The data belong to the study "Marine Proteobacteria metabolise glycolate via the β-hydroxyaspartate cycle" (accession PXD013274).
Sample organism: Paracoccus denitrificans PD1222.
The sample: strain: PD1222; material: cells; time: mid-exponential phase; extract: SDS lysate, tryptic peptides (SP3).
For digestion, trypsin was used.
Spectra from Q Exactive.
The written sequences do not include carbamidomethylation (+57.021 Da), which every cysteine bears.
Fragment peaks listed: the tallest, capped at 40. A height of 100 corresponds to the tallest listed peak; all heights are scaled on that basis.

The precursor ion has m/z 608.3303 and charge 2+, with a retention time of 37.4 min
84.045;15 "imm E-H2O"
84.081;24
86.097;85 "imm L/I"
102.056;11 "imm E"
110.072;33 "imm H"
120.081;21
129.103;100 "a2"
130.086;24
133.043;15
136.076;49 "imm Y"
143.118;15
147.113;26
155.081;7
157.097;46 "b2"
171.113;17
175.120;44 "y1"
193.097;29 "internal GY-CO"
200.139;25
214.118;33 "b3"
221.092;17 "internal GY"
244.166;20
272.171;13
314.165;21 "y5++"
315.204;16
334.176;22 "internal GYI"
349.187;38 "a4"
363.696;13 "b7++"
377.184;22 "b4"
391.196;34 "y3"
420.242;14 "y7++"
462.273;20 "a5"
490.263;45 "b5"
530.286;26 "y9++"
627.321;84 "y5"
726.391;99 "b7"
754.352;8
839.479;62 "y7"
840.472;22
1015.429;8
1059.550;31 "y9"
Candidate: GVGYIVHVSER
Certainty: confident, 99%
PTMs: none | Formula: C54H86N16O16 | Calculated monoisotopic mass: 1214.6408 Da | Mass error: +4.3 ppm | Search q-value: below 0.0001 | From protein: Holliday junction branch migration complex subunit RuvA (ruvA, A1AZW3) | Location: 23-33 | Taxon: Paracoccus denitrificans | Neutral mass: 1214.646 Da | Residues the ladder does not order: G1-V2, S9-E10